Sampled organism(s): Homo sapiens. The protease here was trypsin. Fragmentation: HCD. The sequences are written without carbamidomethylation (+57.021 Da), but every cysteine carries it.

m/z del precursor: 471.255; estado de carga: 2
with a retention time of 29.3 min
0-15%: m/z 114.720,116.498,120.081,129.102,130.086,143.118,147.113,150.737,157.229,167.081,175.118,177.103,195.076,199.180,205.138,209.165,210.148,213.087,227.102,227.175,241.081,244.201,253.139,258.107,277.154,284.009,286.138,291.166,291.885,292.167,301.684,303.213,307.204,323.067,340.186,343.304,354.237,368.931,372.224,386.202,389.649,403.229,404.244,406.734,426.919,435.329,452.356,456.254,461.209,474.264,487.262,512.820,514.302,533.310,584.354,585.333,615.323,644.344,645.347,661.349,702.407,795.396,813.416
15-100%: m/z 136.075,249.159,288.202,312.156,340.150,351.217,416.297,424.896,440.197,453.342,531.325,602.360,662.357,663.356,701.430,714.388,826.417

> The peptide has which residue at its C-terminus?
K (lysine).

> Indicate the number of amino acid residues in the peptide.
Residues: 8.

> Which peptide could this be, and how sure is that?
[Gln->pyro-Glu]-QEVADLRK
Reliability: confident, 99%
Not ruled out: none found

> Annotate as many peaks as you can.
* 129.102 = y1-H2O
* 130.086 = y1-NH3
* 147.113 = y1
* 213.087 = a2
* 241.081 = b2
* 286.138 = internal VAD
* 301.684 = y5++
* 303.213 = y2
* 312.156 = a3
* 340.150 = b3
* 351.217 = y6++
* 406.734 = y7-H2O++
* 416.297 = y3
* 456.254 = internal ADLR
* 514.302 = y4-NH3
* 531.325 = y4
* 584.354 = y5-H2O
* 585.333 = y5-NH3
* 602.360 = y5
* 701.430 = y6
* 795.396 = b7

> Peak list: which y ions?
y1, y2, y3, y4, y5 and y6.